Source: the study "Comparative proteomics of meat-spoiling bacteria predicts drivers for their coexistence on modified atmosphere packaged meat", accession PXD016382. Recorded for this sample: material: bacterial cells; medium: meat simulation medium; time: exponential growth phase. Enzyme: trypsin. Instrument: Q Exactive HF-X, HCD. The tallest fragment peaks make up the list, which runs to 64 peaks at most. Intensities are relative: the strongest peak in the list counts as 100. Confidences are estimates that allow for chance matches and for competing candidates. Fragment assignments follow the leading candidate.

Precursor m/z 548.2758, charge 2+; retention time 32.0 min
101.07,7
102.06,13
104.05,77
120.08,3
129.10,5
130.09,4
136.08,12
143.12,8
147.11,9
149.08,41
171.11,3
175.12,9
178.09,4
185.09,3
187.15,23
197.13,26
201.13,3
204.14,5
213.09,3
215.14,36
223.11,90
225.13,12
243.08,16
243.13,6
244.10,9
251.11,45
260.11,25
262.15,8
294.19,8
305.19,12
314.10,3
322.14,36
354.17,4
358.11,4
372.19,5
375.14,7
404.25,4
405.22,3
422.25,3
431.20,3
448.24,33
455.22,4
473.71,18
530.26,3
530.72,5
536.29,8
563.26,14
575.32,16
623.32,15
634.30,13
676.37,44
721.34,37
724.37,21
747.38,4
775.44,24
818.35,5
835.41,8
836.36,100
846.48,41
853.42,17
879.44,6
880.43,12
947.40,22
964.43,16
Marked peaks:
y1: 147.11
y2: 294.19
y3: 422.25
y4: 536.29
y5: 623.32
y6: 724.37
y7: 853.42
b2: 243.13
y1-H2O: 129.10
y1-NH3: 130.09
y3-NH3: 405.22
y7-H2O: 835.41
b2-H2O: 225.13
b3-H2O: 354.17
b4-H2O: 455.22
a1: 102.06
a2: 215.14
imm(Q): 101.07
imm(F): 120.08
Hits:
- ELETSNQFK - secure, 99%
Modifications: none; Formula: C47H74N12O18; Share of listed intensity explained: 17%; Precursor neutral mass: 1094.537 Da; Order taken from the database: E1-L2
Likely also present: SYAVTGNVTGK (2+, m/z 548.79): y2 204.14, b2 251.11, y3 305.19, b3 322.14, y4 404.25, y6 575.32, y7 676.37, y8 775.44, y9 846.48